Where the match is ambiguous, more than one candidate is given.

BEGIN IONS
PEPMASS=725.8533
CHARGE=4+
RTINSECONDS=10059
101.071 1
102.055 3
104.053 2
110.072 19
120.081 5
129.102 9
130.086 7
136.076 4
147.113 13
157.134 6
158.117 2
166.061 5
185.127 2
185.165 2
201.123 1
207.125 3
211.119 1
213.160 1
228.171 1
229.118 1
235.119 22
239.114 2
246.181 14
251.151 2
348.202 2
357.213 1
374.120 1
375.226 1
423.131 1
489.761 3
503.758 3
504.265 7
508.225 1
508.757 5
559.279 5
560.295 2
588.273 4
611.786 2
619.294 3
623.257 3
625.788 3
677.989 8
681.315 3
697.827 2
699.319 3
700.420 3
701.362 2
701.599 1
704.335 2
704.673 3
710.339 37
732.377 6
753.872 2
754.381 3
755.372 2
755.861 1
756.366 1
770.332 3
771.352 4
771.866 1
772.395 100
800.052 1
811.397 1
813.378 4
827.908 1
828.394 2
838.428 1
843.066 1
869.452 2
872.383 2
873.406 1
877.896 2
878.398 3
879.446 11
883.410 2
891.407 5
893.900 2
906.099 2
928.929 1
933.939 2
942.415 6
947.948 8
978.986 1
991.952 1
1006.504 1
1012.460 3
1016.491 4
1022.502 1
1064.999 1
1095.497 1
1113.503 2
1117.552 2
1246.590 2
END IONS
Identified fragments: 102.055 E immonium | 110.072 H immonium | 120.081 F immonium | 129.102 y1-H2O | 130.086 y1-NH3 | 147.113 y1 | 157.134 a2 | 185.127 b2 | 201.123 internal-LD-CO | 207.125 internal-PH-CO | 211.119 internal-TH-CO | 228.171 y2-H2O | 229.118 internal-LD | 235.119 internal-PH | 239.114 internal-TH | 246.181 y2 | 251.151 internal-HL | 348.202 internal-PHL | 357.213 y3-H2O | 374.120 internal-DEE | 375.226 y3 | 423.131 internal-C(+57.02)DF | 503.758 b10++ | 504.265 y4 | 508.757 y8++ | 559.279 y9++ | 560.295 b11++ | 619.294 y5 | 623.257 internal-PHLC(+57.02)D | 677.989 y16+++ | 697.827 b13++ | 710.339 y17+++ | 732.377 y6 | 753.872 y12++ | 754.381 b8-H2O | 755.372 b8-NH3 | 770.332 internal-PHLC(+57.02)DF | 772.395 b8 | 811.397 y13++ | 827.908 b15++ | 869.452 b9 | 879.446 y7 | 891.407 y14++ | 906.099 y23+++ | 933.939 b17-H2O++ | 947.948 y15++ | 1006.504 b10 | 1064.999 y17++ | 1113.503 y18-H2O++ | 1117.552 y9 | 1246.590 y10
Match: ALGSARTDPHLC(+57.02)DFLETHFLDEEVK
Confidence: 99%
Molecular formula: C127H194N34O42S; Monoisotopic mass: 2899.3811 Da; Mass error: +1.0 ppm; Protein: Ferritin light chain (FTL, P02792)

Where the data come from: Sample source (organism): Homo sapiens. The method of fragmentation was HCD.